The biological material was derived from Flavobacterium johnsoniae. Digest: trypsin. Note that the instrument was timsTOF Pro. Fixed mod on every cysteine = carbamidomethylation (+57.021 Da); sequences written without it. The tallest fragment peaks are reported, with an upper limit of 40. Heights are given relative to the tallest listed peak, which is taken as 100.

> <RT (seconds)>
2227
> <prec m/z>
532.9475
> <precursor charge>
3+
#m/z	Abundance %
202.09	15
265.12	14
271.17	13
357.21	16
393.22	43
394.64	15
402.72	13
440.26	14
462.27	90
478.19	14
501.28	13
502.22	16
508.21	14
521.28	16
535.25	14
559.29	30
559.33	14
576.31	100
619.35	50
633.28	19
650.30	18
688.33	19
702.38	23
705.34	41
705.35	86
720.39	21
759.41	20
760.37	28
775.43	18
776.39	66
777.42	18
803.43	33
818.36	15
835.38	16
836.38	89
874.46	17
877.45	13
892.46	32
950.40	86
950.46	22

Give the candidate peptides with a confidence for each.
KLDVYTTAENSSLR
Confidence: near certain, 99%
Could also be: -

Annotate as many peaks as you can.
576.31 (y5+); 462.27 (y4+); 705.35 (y6+); 776.39 (y7+); 619.35 (b5+); 803.43 (b7-H2O+); 559.29 (y5-NH3+); 702.38 (b6-H2O+); 720.39 (b6+); 688.33 (y6-NH3+); 874.46 (b8-H2O+); 357.21 (b3+); 265.12 (internal-YT); 271.17 (y2-NH3+); 877.45 (y8+); 402.72 (b7-NH3++)